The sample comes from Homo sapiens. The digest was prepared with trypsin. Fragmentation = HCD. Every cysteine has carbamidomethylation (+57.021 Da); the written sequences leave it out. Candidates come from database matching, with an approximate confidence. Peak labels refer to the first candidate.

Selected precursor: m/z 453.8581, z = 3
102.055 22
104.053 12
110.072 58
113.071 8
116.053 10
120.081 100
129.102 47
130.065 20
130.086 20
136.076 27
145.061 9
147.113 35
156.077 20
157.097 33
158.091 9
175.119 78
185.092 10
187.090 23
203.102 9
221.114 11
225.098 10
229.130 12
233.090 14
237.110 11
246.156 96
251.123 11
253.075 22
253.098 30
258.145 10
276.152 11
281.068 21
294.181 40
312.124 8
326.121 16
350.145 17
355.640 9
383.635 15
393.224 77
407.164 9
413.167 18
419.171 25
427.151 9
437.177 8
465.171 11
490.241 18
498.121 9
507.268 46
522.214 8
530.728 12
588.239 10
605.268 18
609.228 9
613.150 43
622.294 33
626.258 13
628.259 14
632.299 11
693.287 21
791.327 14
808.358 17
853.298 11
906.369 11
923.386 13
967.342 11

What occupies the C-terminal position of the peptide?
Arginine, i.e. R.

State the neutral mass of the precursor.
1358.552 Da, which is the difference m/z − 1.00728 multiplied by 3.

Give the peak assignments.
- 175.12: y1
- 246.16: y2
- 393.22: y3
- 507.27: y4
- 622.29: y5
- 808.36: y7
- 923.39: y8
- 530.73: y9++
- 588.24: y10++
- 185.09: b2
- 437.18: b4
- 609.23: b6
- 853.30: b8
- 427.15: b8++
- 967.34: b9
- 158.09: y1-NH3
- 229.13: y2-NH3
- 490.24: y4-NH3
- 605.27: y5-NH3
- 791.33: y7-NH3
- 522.21: y9-NH3++
- 419.17: b4-H2O
- 157.10: a2
- 350.15: internal-PDH
- 465.17: internal-PDHN[+0.9840]
- 102.06: Imm-E
- 110.07: Imm-H
- 120.08: Imm-F

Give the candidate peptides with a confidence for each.
SPDHN[+0.9840]GEDNFAR, probability 0.99

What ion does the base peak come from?
m/z 120.081: Imm-F, the immonium ion of phenylalanine.

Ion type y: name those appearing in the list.
y1, y2, y3, y4, y5, y7, y8, y9 and y10.

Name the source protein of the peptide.
Tyrosine-protein phosphatase non-receptor type 12 (PTPN12, Q05209), residues 19 to 30.

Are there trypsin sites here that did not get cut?
Missed sites: 0.